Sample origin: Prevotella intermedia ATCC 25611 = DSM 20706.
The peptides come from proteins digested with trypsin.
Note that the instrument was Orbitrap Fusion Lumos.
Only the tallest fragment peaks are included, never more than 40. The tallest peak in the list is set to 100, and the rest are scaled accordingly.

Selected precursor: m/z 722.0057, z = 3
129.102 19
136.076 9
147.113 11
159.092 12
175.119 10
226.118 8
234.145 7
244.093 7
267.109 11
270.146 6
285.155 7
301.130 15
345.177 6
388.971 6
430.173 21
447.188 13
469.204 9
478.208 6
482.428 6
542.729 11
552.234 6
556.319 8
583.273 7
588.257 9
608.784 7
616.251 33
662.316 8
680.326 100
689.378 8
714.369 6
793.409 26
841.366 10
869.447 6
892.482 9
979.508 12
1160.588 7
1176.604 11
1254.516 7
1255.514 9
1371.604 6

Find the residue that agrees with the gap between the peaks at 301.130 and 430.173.
The step is 129.043; glutamate (E) has residue mass 129.043 and matches it.

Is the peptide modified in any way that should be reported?
Nope.

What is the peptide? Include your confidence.
#1 YHEWPQNETSVIPGYESK 99%

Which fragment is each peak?
ion	m/z
y6	680.33
b4	616.25
y7	793.41
b3	430.17
y1-H2O	129.10
b2	301.13
int(PGYE)	447.19
immonium W	159.09
y9	979.51
int(HE)	267.11
b8 2+	542.73
y1	147.11
b6	841.37
b10-NH3	1255.51
immonium Y	136.08
y8	892.48
b7-H2O 2+	469.20
a4	588.26
int(PQ)	226.12
b10-H2O	1254.52
y2	234.15
y5	583.27
int(NE)	244.09
b7 2+	478.21
y3-H2O	345.18
b11	1371.60

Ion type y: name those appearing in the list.
y1, y2, y5, y6, y7, y8 and y9.

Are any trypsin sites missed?
None present.

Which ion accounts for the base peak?
m/z 680.326 is identified as y6, representing the last 6 residues (PGYESK), charge 1+.